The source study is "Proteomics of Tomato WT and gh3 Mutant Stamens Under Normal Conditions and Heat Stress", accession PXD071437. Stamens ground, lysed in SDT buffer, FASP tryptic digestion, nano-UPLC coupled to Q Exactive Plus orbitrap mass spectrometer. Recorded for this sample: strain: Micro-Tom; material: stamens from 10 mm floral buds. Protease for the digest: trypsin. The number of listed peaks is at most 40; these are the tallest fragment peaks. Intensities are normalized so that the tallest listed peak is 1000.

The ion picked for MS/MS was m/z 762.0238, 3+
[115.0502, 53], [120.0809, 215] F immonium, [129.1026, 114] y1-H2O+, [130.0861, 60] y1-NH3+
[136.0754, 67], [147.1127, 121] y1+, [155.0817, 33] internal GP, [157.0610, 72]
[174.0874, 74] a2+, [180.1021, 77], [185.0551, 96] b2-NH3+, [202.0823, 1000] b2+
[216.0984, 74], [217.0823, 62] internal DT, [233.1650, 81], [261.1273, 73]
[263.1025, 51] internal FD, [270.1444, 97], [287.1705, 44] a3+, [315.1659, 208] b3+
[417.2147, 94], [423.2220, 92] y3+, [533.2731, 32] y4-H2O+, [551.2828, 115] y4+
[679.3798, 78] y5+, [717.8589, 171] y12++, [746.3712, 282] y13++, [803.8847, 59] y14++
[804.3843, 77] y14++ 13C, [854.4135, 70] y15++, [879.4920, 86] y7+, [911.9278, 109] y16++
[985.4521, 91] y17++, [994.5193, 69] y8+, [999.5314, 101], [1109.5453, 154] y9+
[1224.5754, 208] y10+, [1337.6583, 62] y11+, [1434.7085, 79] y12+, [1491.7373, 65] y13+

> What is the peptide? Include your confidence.
SNLFDTDGPLDDDSLKQFEK - 0.99

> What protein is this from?
Hexosyltransferase (LOC101246582, A0A3Q7F9I6), residues 123 to 142.

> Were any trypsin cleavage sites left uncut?
1; cleavage was missed after K16.